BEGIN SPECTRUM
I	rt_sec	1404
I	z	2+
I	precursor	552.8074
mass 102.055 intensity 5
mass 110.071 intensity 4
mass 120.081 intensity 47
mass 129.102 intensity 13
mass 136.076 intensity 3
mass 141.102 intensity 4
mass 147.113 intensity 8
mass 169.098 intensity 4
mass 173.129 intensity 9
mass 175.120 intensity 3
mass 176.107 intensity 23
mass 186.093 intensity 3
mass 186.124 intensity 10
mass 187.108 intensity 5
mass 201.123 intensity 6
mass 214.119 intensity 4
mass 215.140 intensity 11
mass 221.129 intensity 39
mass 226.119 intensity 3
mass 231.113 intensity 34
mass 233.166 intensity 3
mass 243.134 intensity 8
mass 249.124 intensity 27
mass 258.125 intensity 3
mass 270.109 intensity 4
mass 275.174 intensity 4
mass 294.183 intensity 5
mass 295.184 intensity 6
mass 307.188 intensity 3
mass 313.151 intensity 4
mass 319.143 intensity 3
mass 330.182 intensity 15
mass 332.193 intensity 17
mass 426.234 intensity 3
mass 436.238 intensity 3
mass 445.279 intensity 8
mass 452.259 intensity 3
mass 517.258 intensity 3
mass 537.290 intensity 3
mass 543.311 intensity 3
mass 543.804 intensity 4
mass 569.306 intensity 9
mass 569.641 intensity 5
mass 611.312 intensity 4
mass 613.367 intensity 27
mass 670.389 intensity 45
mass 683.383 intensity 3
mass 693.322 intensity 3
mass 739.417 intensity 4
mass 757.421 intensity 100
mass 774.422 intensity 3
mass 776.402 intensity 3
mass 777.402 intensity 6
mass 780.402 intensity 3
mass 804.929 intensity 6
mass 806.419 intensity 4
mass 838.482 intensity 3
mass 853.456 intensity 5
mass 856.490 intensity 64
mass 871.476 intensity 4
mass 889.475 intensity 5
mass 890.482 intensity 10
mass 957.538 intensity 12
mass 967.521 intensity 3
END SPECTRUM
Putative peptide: FTVSGPAIGGAK, 0.99
Mods: none; Calculated mass: 1103.5975 Da; Explained intensity: 72%; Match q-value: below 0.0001; Source protein: Glu/Leu/Phe/Val dehydrogenase (Celly_2037, F0RDU8); Residues: 66-77; Species: Cellulophaga lytica; Measured neutral mass: 1103.600 Da; Order not fixed by the main ion series: P6-A7, G10-A11
What each peak is: 757.421 y9, 856.490 y10, 120.081 imm F, 670.389 y8, 221.129 a2, 231.113 b2-H2O, 613.367 y7, 249.124 b2, 332.193 y4, 330.182 b3-H2O, 129.102 y1-H2O, 957.538 y11, 445.279 y5, 147.113 y1, 201.123 y2-NH3, 187.108 internal VS, 543.804 p-H2O 2+, 739.417 y9-H2O, 141.102 internal PA-CO, 169.098 internal PA, 313.151 internal SGPA, 275.174 y3, 307.188 y7 2+, 838.482 y10-H2O, 226.119 internal GPA

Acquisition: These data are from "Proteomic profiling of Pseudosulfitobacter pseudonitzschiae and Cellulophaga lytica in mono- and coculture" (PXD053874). Organisms in this study: Cellulophaga lytica and Pseudosulfitobacter pseudonitzschiae. Experimental condition: material: cells from agar colonies; medium: RMAR agar (1.2% agar). Digest: trypsin. The measurements used Orbitrap Exploris 480 as the mass spectrometer and HCD for fragmentation.